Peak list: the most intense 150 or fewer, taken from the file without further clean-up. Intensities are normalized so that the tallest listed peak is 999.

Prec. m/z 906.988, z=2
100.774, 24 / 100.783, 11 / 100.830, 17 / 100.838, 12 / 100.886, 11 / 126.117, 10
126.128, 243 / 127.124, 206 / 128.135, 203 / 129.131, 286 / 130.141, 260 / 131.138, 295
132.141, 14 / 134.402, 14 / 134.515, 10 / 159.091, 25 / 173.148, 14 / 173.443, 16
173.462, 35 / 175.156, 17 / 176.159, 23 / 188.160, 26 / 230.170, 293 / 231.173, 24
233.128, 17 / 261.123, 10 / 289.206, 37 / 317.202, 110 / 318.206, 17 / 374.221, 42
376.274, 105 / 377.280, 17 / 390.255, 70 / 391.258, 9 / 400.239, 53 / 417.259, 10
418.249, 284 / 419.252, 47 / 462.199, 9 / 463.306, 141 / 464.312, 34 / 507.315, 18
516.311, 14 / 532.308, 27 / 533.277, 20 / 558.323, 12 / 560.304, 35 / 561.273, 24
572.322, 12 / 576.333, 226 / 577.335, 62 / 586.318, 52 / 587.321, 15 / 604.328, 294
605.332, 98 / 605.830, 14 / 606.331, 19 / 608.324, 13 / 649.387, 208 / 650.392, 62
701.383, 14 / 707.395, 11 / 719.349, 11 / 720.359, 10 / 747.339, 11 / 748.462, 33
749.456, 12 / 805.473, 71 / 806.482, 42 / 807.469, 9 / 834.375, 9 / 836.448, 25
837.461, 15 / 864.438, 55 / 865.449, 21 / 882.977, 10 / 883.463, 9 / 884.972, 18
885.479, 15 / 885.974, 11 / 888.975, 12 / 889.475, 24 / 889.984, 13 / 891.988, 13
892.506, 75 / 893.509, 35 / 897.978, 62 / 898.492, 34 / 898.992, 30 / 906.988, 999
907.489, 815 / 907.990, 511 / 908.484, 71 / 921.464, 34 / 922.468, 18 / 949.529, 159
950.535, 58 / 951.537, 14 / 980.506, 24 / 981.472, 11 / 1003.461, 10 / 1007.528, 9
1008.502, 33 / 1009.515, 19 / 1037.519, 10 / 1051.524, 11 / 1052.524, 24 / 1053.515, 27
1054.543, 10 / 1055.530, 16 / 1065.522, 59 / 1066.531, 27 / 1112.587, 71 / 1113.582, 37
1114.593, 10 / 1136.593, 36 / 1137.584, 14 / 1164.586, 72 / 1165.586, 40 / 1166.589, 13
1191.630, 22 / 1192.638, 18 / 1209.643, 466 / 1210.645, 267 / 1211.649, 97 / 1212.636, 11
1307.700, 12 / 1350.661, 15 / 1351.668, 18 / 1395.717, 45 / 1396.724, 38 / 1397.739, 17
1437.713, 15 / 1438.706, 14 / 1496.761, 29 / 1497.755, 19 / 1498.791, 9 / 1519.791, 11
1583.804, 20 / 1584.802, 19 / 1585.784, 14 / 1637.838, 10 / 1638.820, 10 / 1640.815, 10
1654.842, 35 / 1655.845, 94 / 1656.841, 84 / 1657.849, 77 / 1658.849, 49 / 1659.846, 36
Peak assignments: 376.27 y_1 +K(tmt); 463.31 y_2 +S; 649.39 y_3 +W; 748.46 y_4 +V; 805.47 y_5 +G; 892.51 y_6 +S; 949.53 y_7 +G; 1112.59 y_8 +Y; 1209.64 y_9 +P; 1395.72 y_10 +W; 1496.76 y_11 +T; 317.20 b_1 +(tmt)-S; 418.25 b_2 +T; 604.33 b_3 +W; 701.38 b_4 +P; 864.44 b_5 +Y; 921.46 b_6 +G; 1008.50 b_7 +S; 1065.52 b_8 +G; 1164.59 b_9 +V; 1350.66 b_10 +W; 1437.71 b_11 +S; 1191.63 y_9-H2O; 400.24 b_2-H2O; 586.32 b_3-H2O; 289.21 a_1; 390.26 a_2; 576.33 a_3; 836.45 a_5; 980.51 a_7; 1037.52 a_8; 1136.59 a_9; 897.98 p-H2O++; 906.99 p++; 233.13 PY-CO internal; 261.12 PY internal; 462.20 PYGSG internal; 159.09 immonium W; 230.17 intact tag; 126.12 reporter ion; 126.13 reporter ion; 127.12 reporter ion; 128.14 reporter ion; 129.13 reporter ion; 130.14 reporter ion; 131.14 reporter ion; 132.14 reporter ion isotope; 231.17 intact tag isotope; 318.21 b_1 isotope; 377.28 y_1 isotope; 391.26 a_2 isotope; 419.25 b_2 isotope; 464.31 y_2 isotope; 577.34 a_3 isotope; 587.32 b_3-H2O isotope; 605.33 b_3 isotope; 606.33 b_3 2nd isotope; 650.39 y_3 isotope; 806.48 y_5 isotope; 893.51 y_6 isotope; 907.49 p++ isotope; 907.99 p++ 2nd isotope; 908.48 p++ 3rd isotope; 922.47 b_6 isotope; 950.54 y_7 isotope; 951.54 y_7 2nd isotope; 1066.53 b_8 isotope; 1113.58 y_8 isotope; 1114.59 y_8 2nd isotope; 1165.59 b_9 isotope; 1166.59 b_9 2nd isotope; 1192.64 y_9-H2O isotope; 1210.65 y_9 isotope; 1211.65 y_9 2nd isotope; 1351.67 b_10 isotope; 1396.72 y_10 isotope; 1397.74 y_10 2nd isotope; 1438.71 b_11 isotope; 1497.76 y_11 isotope
Best match: (tmt)-STWPYGSGVWSK(tmt), high, 99%
Modified residues: a TMT 6/10/11-plex tag on the N-terminus and a TMT 6/10/11-plex tag on K12; Monoisotopic mass: 1811.9612 Da; Matched intensity: 86%; Bonds covered: 11 of 11; Precursor neutral mass: 1811.961 Da

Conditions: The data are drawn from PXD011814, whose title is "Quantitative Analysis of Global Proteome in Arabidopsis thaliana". Source species: Arabidopsis thaliana. Recorded for this sample: material: seedling. Proteolysis was carried out with trypsin. Note that the data were acquired on Q Exactive with HCD fragmentation.